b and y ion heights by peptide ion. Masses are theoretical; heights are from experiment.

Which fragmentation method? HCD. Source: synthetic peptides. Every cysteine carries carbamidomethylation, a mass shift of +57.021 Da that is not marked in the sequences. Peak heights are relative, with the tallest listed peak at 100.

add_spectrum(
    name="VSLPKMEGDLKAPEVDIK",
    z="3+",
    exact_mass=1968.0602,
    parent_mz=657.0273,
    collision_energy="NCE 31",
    peaks=[(147.11,72,"y1"),(187.11,29,"b2"),(260.20,100,"y2"),(350.70,7,"y6++"),(375.22,14,"y3"),(450.26,9,"y8++"),(474.29,10,"y4"),(506.81,22,"y9++"),(592.83,9,"y11++"),(635.35,27,"b12++"),(656.38,8,"b6"),(700.39,82,"y6"),(722.87,19,"y13++"),(771.42,80,"y7"),(785.42,9,"b7"),(786.92,11,"y14++"),(835.45,82,"y15++"),(855.44,34,"b16++"),(891.99,11,"y16++"),(935.50,10,"y17++"),(957.47,34,"b9"),(1070.56,12,"b10")]
)

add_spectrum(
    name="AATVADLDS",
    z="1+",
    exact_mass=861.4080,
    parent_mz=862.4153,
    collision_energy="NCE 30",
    peaks=[(143.08,9,"b2"),(221.08,8,"y2"),(244.13,100,"b3"),(334.16,9,"y3"),(343.20,73,"b4"),(414.23,31,"b5"),(449.19,4,"y4"),(520.22,14,"y5"),(529.26,47,"b6"),(619.29,7,"y6"),(642.35,12,"b7"),(757.37,7,"b8")]
)

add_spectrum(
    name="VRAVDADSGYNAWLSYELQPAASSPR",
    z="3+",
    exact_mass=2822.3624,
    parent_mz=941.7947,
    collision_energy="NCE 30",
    peaks=[(175.12,2,"y1"),(272.17,7,"y2"),(343.19,8,"y7++"),(359.20,6,"y3"),(426.28,3,"b4"),(446.24,9,"y4"),(517.27,7,"y5"),(541.31,7,"b5"),(574.77,6,"b11++"),(588.31,6,"y6"),(610.29,18,"b12++"),(612.35,2,"b6"),(685.36,100,"y7"),(703.33,10,"b13++"),(727.37,9,"b7"),(759.87,6,"b14++"),(803.39,4,"b15++"),(813.42,32,"y8"),(871.43,6,"b9"),(926.51,25,"y9"),(949.44,2,"b17++"),(1034.49,7,"b10"),(1055.55,16,"y10"),(1148.53,7,"b11"),(1218.61,14,"y11"),(1219.57,35,"b12"),(1305.64,25,"y12"),(1405.65,10,"b13"),(1418.73,10,"y13"),(1518.73,5,"b14"),(1605.77,2,"b15")]
)

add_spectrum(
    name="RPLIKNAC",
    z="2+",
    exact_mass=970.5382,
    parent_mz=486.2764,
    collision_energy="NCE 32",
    peaks=[(179.05,100,"y1"),(250.09,43,"y2"),(254.16,6,"b2"),(361.74,18,"b6++"),(364.13,10,"y3"),(367.25,9,"b3"),(397.26,28,"b7++"),(480.33,56,"b4"),(492.22,11,"y4"),(608.42,55,"b5"),(722.47,30,"b6"),(793.50,27,"b7"),(815.44,11,"y7")]
)

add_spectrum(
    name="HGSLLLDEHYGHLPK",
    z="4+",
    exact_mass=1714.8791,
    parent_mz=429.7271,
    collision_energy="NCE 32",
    peaks=[(147.11,18,"y1"),(195.09,29,"b2"),(244.17,89,"y2"),(282.12,46,"b3"),(357.25,10,"y3"),(395.20,100,"b4"),(403.54,1,"y10+++"),(426.23,19,"y7++"),(490.75,8,"y8++"),(494.31,2,"y4"),(508.29,51,"b5"),(548.26,30,"y9++"),(551.33,12,"y5"),(604.81,23,"y10++"),(661.35,2,"y11++"),(714.39,17,"y6"),(736.40,2,"b7"),(851.45,5,"y7")]
)

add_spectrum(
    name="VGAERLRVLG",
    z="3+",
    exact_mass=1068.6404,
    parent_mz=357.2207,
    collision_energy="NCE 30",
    peaks=[(189.12,2,"y2"),(357.24,4,"y6++"),(391.74,2,"b7++"),(444.29,1,"y4"),(457.28,9,"y8++"),(485.79,100,"y9++"),(557.38,3,"y5")]
)

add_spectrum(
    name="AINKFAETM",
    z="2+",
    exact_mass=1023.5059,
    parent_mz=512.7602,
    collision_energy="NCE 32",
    peaks=[(150.06,100,"y1"),(185.13,40,"b2"),(251.11,70,"y2"),(299.17,10,"b3"),(380.15,2,"y3"),(427.27,9,"b4"),(477.24,2,"y8++"),(574.33,17,"b5"),(598.25,6,"y5"),(645.37,16,"b6"),(726.35,13,"y6"),(774.41,27,"b7"),(840.39,62,"y7"),(875.46,7,"b8"),(953.48,2,"y8")]
)

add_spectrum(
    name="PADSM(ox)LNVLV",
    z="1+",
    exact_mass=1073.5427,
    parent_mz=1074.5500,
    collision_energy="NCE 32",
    peaks=[(169.10,4,"b2"),(284.12,47,"b3"),(371.16,33,"b4"),(518.19,67,"b5"),(631.28,82,"b6"),(745.32,100,"b7"),(844.39,99,"b8"),(957.47,18,"b9")]
)